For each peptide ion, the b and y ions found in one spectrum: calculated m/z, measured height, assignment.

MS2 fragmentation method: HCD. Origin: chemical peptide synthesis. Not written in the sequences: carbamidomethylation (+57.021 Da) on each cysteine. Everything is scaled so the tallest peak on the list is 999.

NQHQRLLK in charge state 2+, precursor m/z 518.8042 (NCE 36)
147.113	477	y1
243.109	178	b2
260.197	199	y2
332.667	429	b5++
373.281	48	y3
380.168	158	b3
389.209	307	b6++
397.753	387	y6++
445.751	56	b7++
508.226	31	b4
529.382	189	y4
657.441	585	y5
664.327	158	b5
777.411	180	b6
794.500	999	y6
890.495	158	b7

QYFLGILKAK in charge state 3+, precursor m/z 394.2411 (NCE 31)
147.113	247	y1
218.150	625	y2
315.221	168	y6++
346.245	460	y3
371.763	215	y7++
439.198	66	b3
459.329	999	y4
572.413	68	y5
629.434	949	y6
742.519	101	y7

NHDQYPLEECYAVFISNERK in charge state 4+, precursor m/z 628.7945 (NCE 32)
147.113	100	y1
252.109	118	b2
303.214	33	y2
329.633	59	b5++
367.136	119	b3
373.711	24	y6++
378.159	170	b6++
447.246	78	y7++
495.195	558	b4
496.780	65	y8++
532.298	91	y9++
546.299	79	y4
613.830	139	y10++
618.973	69	y15+++
633.331	383	y5
658.258	999	b5
693.845	165	y11++
746.416	254	y6
758.367	278	y12++
822.888	272	y13++
868.395	83	b7
879.430	108	y14++
893.484	555	y7
927.956	104	y15++
992.552	219	y8
997.437	23	b8
1063.589	157	y9
1226.653	78	y10

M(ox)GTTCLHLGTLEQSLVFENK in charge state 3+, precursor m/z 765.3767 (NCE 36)
131.081	31	y2++
147.113	280	y1
205.064	650	b2
261.156	935	y2
306.112	56	b3
390.198	338	y3
537.267	999	y4
544.747	34	b10++
636.335	477	y5
680.274	46	b6
749.419	196	y6
817.333	99	b7
836.451	351	y7
930.417	52	b8
964.510	115	y8
987.439	48	b9
1093.552	131	y9
1330.613	46	b12
1364.706	150	y12
1477.790	45	y13

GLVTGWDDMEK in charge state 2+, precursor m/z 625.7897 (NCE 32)
147.113	138	y1
171.113	404	b2
270.181	168	b3
276.155	51	y2
371.229	81	b4
407.196	123	y3
491.203	35	y8++
522.223	125	y4
637.250	212	y5
823.329	163	y6
880.351	635	y7
981.398	999	y8
1080.467	153	y9

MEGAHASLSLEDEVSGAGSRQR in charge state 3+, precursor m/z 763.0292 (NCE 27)
261.090	44	b2
318.112	91	b3
459.249	91	y9++
523.771	274	y10++
526.208	170	b5
563.763	52	b11++
581.284	113	y11++
597.245	107	b6
702.347	83	y13++
731.391	50	y7
745.863	186	y14++
802.405	227	y15++
845.921	805	y16++
881.440	999	y17++
949.969	550	y18++
1013.999	286	y20++
1078.520	115	y21++
1370.589	55	b13

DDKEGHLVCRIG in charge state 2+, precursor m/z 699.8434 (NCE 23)
359.156	89	b3
488.199	161	b4
505.255	184	y4
545.220	72	b5
584.816	999	y10++
604.324	256	y5
605.785	221	b10++
642.330	821	y11++
662.327	607	b11++
717.408	265	y6
795.363	112	b7
854.466	151	y7
894.432	157	b8
911.488	381	y8
1040.531	197	y9

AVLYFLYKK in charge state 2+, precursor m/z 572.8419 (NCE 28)
147.113	87	y1
171.113	592	b2
275.208	91	y2
284.197	260	b3
349.715	9	y5++
431.247	54	y6++
438.271	144	y3
447.260	42	b4
487.789	657	y7++
537.323	169	y8++
551.355	152	y4
594.329	36	b5
698.424	555	y5
707.413	34	b6
861.487	853	y6
870.476	10	b7
974.571	999	y7
1073.639	21	y8

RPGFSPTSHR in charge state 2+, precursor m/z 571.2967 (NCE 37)
175.119	999	y1
493.246	150	y9++
597.310	138	y5
743.383	110	b7
830.416	288	b8
831.411	113	y7
888.432	209	y8
967.474	392	b9
985.485	435	y9

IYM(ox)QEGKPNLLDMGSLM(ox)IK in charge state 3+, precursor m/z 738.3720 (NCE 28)
147.113	177	y1
260.197	48	y2
277.155	447	b2
407.232	71	y3
424.190	275	b3
520.316	53	y4
539.255	149	b9++
552.249	59	b4
595.797	187	b10++
607.348	207	y5
664.370	581	y6
674.354	279	y12++
681.291	150	b5
709.853	59	b12++
766.912	350	y14++
795.410	395	y7
831.434	335	y15++
866.408	59	b7
895.463	458	y16++
910.437	999	y8
968.981	803	y17++
1023.521	304	y9
1050.512	226	y18++
1190.587	66	b10
1347.701	186	y12

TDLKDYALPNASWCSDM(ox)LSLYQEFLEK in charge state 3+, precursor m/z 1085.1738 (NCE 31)
147.113	200	y1
276.155	164	y2
330.166	50	b3
389.239	244	y3
536.308	233	y4
573.288	239	b5
665.350	215	y5
736.351	159	b6
793.409	279	y6
807.388	288	b7
920.472	999	b8
956.472	522	y7
1069.556	273	y8
1131.568	45	b10
1156.589	663	y9
1167.525	191	y19++
1202.605	60	b11
1269.672	211	y10
1289.637	63	b12
1618.767	54	y13

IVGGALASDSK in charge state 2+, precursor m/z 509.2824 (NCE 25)
147.113	1	y1
213.160	263	b2
234.145	16	y2
270.181	19	b3
327.203	5	b4
349.172	6	y3
398.240	20	b5
436.204	23	y4
452.740	35	y10++
507.241	52	y5
511.324	8	b6
582.361	2	b7
620.325	55	y6
691.362	20	y7
748.384	42	y8
784.420	6	b9
805.405	999	y9
904.473	118	y10

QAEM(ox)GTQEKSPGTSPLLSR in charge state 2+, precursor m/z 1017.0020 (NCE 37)
175.119	163	y1
200.103	60	b2
262.151	100	y2
329.146	107	b3
375.235	75	y3
585.372	204	y5
672.404	108	y6
773.452	32	y7
830.473	75	y8
927.526	999	y9
1014.558	666	y10
1142.653	283	y11
1271.695	185	y12
1399.754	90	y13
1500.802	43	y14
1557.823	69	y15